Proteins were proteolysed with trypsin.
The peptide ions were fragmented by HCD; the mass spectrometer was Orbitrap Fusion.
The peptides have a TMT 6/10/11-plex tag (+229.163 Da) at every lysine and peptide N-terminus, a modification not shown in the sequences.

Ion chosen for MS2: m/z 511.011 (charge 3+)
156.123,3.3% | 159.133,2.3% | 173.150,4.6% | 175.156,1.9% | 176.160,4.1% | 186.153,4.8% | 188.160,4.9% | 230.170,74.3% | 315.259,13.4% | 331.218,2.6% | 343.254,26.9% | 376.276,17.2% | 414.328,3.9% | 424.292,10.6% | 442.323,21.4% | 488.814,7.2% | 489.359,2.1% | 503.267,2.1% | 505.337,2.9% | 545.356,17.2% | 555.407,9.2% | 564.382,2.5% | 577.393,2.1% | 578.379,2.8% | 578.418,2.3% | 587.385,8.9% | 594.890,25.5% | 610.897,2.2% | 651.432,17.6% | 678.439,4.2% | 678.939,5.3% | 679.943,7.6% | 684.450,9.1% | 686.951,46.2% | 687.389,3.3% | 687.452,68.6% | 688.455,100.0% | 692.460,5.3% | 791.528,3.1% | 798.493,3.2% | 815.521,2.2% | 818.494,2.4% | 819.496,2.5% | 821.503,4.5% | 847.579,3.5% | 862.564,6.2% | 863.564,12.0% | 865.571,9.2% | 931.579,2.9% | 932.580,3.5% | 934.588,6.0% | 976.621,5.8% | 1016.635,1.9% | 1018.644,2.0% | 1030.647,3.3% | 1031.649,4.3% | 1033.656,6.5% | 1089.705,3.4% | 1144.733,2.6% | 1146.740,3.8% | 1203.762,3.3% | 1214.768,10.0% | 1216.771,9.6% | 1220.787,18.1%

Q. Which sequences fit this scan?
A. LVIENKK, secure

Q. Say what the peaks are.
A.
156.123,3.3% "none" | 159.133,2.3% "none" | 173.150,4.6% "none" | 175.156,1.9% "none" | 176.160,4.1% "none" | 186.153,4.8% "none" | 188.160,4.9% "none" | 230.170,74.3% "intact tag" | 315.259,13.4% "a1" | 331.218,2.6% "none" | 343.254,26.9% "b1" | 376.276,17.2% "y1" | 414.328,3.9% "a2" | 424.292,10.6% "y3++" | 442.323,21.4% "b2" | 488.814,7.2% "y4++" | 489.359,2.1% "none" | 503.267,2.1% "none" | 505.337,2.9% "prec-NH3+++" | 545.356,17.2% "y5++" | 555.407,9.2% "b3" | 564.382,2.5% "none" | 577.393,2.1% "none" | 578.379,2.8% "b6++" | 578.418,2.3% "none" | 587.385,8.9% "none" | 594.890,25.5% "y6++" | 610.897,2.2% "none" | 651.432,17.6% "none" | 678.439,4.2% "none" | 678.939,5.3% "none" | 679.943,7.6% "none" | 684.450,9.1% "b4" | 686.951,46.2% "none" | 687.389,3.3% "none" | 687.452,68.6% "none" | 688.455,100.0% "none" | 692.460,5.3% "none" | 791.528,3.1% "none" | 798.493,3.2% "b5" | 815.521,2.2% "none" | 818.494,2.4% "none" | 819.496,2.5% "none" | 821.503,4.5% "none" | 847.579,3.5% "y3" | 862.564,6.2% "none" | 863.564,12.0% "none" | 865.571,9.2% "none" | 931.579,2.9% "none" | 932.580,3.5% "none" | 934.588,6.0% "none" | 976.621,5.8% "y4" | 1016.635,1.9% "none" | 1018.644,2.0% "none" | 1030.647,3.3% "none" | 1031.649,4.3% "none" | 1033.656,6.5% "none" | 1089.705,3.4% "y5" | 1144.733,2.6% "none" | 1146.740,3.8% "none" | 1203.762,3.3% "none" | 1214.768,10.0% "none" | 1216.771,9.6% "none" | 1220.787,18.1% "none"

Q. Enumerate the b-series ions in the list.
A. b1, b2, b3, b4, b5 and b6.

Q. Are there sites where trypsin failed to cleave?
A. After K6; 1 in total.